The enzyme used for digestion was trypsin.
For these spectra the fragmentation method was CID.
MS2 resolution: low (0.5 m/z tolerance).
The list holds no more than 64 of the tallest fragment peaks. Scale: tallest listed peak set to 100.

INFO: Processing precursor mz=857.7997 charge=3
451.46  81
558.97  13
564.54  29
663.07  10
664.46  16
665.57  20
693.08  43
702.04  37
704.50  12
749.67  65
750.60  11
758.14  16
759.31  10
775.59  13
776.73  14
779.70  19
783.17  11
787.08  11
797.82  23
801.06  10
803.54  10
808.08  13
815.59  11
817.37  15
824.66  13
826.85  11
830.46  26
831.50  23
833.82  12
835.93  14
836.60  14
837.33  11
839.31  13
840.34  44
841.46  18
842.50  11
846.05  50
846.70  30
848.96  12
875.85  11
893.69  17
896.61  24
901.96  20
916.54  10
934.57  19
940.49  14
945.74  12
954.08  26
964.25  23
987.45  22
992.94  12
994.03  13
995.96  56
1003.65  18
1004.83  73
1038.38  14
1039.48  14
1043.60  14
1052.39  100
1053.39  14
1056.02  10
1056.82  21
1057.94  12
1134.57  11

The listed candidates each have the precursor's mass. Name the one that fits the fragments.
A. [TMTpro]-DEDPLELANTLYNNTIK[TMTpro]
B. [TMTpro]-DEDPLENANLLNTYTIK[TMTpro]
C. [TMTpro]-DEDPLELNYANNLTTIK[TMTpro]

A

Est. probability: 99%
Annotated peaks: {"451.46": "y1", "564.54": "y2", "664.46": "b3", "665.57": "y3", "693.08": "y9(2+)", "702.04": "b10(2+)", "749.67": "b11-18(2+)", "779.70": "y4", "840.34": "b12(2+)", "893.69": "y5", "954.08": "b14(2+)", "1003.65": "b6", "1004.83": "b15(2+)", "1052.39": "b16-18(2+)", "1056.82": "y6", "1057.94": "y6 isotope"}